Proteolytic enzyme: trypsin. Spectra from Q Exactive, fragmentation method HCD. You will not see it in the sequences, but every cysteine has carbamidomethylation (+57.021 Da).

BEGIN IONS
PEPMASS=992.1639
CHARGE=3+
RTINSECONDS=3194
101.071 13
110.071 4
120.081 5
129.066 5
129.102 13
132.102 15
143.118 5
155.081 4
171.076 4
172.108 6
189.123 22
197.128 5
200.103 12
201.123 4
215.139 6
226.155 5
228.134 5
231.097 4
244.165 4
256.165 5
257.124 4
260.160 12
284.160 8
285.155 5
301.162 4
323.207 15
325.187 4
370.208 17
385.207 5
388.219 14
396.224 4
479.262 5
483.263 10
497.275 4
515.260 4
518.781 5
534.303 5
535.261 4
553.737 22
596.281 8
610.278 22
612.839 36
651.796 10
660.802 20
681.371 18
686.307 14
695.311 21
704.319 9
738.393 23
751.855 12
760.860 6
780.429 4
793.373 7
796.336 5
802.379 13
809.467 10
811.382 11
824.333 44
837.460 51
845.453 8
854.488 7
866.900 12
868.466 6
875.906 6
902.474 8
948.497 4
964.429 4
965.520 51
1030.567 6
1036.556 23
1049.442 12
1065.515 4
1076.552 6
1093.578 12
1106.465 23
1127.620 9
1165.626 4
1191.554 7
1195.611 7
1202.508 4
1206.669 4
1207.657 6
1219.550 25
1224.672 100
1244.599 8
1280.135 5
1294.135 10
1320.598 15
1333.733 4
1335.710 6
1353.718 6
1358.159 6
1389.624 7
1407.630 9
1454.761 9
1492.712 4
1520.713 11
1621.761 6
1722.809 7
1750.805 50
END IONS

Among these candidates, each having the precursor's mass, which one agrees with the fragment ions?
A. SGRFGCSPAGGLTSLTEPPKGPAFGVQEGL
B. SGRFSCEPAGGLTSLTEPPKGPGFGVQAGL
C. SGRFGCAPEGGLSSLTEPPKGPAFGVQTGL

Answer: B
Matched b and y fragment ions: 3 for A, 34 for B and 3 for C.

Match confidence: very high, 99%
Ion assignments: y_13 at 1224.672 | b_17 at 1750.805 | b_7 at 824.333 | y_13 2+ at 612.839 | b_12 at 1219.550 | b_11 at 1106.465 | y_2 at 189.123 | b_11 2+ at 553.737 | b_12 2+ at 610.278 | b_14-H2O 2+ at 695.311 | b_13 2+ at 660.802 | y_4-H2O at 370.208 | y_1 at 132.102 | int. PPK at 323.207 | b_13 at 1320.598 | y_4 at 388.219 | b_16-H2O 2+ at 802.379 | immonium Q at 101.071 | int. QA at 200.103 | b_15-H2O 2+ at 751.855 | b_17-H2O 2+ at 866.900 | b_10 at 1049.442 | y_3 at 260.160 | b_15 at 1520.713 | b_16 2+ at 811.382 | b_26 2+ at 1294.135 | b_13-H2O 2+ at 651.796 | y_15 at 1454.761 | y_12 at 1127.620 | b_14 at 1407.630 | b_14 2+ at 704.319 | b_25 2+ at 1244.599 | y_10 at 902.474 | y_9 at 845.453 | a_17 at 1722.809 | a_12 at 1191.554 | b_14-H2O at 1389.624 | int. LT at 215.139 | b_17 2+ at 875.906 | b_15 2+ at 760.860 | b_16 at 1621.761 | y_14-H2O at 1335.710 | b_27 2+ at 1358.159 | int. QA-CO at 172.108 | y_14 at 1353.718 | y_11 at 1030.567 | int. PPKGPG at 534.303 | int. VQ at 228.134 | int. PK at 226.155 | immonium F at 120.081 | int. LT-H2O at 197.128 | int. AG at 129.066 | int. GVQ at 285.155 | a_7 at 796.336 | int. SL at 201.123 | int. TE at 231.097 | int. PAGGLT at 497.275 | b_3 at 301.162 | int. QAG at 257.124 | int. PAGGL at 396.224 | b_21 2+ at 1065.515 | b_5 at 535.261 | a_15 at 1492.712 | int. GP at 155.081